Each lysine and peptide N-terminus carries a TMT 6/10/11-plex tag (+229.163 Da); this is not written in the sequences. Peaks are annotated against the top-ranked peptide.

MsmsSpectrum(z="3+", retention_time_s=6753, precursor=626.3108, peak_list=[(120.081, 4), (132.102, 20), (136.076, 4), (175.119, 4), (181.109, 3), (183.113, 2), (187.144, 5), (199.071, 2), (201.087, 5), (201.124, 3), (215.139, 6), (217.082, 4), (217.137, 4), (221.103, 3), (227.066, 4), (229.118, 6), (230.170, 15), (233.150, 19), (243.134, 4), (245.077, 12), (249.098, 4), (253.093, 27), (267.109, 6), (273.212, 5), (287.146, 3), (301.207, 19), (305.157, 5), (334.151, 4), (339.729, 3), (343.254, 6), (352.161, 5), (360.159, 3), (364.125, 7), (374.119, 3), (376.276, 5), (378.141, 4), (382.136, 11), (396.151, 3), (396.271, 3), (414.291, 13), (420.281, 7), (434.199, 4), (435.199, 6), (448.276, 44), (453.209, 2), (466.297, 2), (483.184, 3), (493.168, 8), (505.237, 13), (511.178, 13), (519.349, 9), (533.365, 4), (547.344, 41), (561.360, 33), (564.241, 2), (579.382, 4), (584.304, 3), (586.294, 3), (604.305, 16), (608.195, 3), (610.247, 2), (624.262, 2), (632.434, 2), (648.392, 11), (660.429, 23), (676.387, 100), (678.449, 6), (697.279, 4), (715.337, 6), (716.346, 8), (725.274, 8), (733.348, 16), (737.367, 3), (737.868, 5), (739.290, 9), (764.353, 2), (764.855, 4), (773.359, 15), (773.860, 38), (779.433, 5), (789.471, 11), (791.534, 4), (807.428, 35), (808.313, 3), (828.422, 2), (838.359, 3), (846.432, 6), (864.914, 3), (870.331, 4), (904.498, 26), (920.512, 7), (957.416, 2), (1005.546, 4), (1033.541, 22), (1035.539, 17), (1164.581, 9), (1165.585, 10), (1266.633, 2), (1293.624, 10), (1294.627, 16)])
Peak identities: 132.102 y1; 233.150 y2; 584.304 y5; 957.416 y8; 301.207 b1; 448.276 b2; 547.344 b3; 676.387 b4; 807.428 b5; 920.512 b6; 1035.539 b7; 1164.581 b8; 1293.624 b9; 773.359 b11++; 215.139 y2-H2O; 764.353 b11-H2O++; 273.212 a1; 420.281 a2; 519.349 a3; 648.392 a4; 779.433 a5; 352.161 HDV internal; 360.159 VEM internal; 364.125 EHD-H2O internal; 374.119 DEE internal; 378.141 EEH-H2O internal; 382.136 EHD internal; 396.151 EEH internal; 453.209 HDVT internal; 511.178 DEEH internal; 120.081 imm F; 230.170 cleaved tag; 764.855 b11-H2O++ 13C; 1165.585 b8 13C
Proposed peptide: AFVEMLDEEHDVTL
Match confidence: 0.99
Chemical formula: C80[13C]4H130N17[15N]O28S; Precursor mass error: -1.1 ppm; Bond coverage: 12 of 13; Species: Drosophila melanogaster

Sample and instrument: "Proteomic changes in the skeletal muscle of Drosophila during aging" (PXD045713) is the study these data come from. organism=Drosophila melanogaster. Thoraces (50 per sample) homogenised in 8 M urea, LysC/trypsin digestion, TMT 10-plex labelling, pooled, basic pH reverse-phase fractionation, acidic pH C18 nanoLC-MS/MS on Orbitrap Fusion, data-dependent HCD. The protein sample was treated with trypsin for digestion. Fragment spectra were generated by HCD and measured on Orbitrap Fusion.